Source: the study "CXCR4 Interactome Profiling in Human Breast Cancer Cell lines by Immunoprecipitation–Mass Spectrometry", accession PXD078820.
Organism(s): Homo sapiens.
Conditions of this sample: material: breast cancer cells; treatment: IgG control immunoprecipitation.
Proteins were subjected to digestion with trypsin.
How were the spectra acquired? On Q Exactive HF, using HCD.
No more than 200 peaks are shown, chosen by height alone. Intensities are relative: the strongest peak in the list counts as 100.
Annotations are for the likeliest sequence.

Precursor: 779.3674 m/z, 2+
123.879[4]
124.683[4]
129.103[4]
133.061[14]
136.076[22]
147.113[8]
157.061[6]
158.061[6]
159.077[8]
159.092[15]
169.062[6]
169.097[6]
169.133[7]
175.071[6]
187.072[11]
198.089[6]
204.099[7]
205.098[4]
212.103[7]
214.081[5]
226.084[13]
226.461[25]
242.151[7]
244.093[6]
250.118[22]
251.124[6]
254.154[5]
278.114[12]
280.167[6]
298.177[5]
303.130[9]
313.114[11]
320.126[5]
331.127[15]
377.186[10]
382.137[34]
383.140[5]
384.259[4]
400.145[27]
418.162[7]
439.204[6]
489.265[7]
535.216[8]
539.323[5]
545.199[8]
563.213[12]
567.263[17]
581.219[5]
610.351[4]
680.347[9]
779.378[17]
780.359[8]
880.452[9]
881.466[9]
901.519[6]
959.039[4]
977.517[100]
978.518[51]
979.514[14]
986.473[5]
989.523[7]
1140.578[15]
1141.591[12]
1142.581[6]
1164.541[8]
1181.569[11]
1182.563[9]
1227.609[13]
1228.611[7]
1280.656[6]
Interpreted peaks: 147.113 y1 | 880.452 y8 | 977.517 y9 | 489.265 y9++ | 1227.609 y11 | 244.093 b2 | 331.127 b3 | 581.219 b5 | 129.103 y1-H2O | 226.084 b2-H2O | 313.114 b3-H2O | 563.213 b5-H2O | 303.130 a3 | 136.076 Y immonium | 978.518 y9 iso1 | 979.514 y9 iso2 | 1228.611 y11 iso1
Sequence: QDSYSPQNPAVSHK, likely, 70%; or QDSSYPQNPAVSHK, long shot, 20%
Two adjacent residues could be the other way round.
Measured neutral mass: 1556.720 Da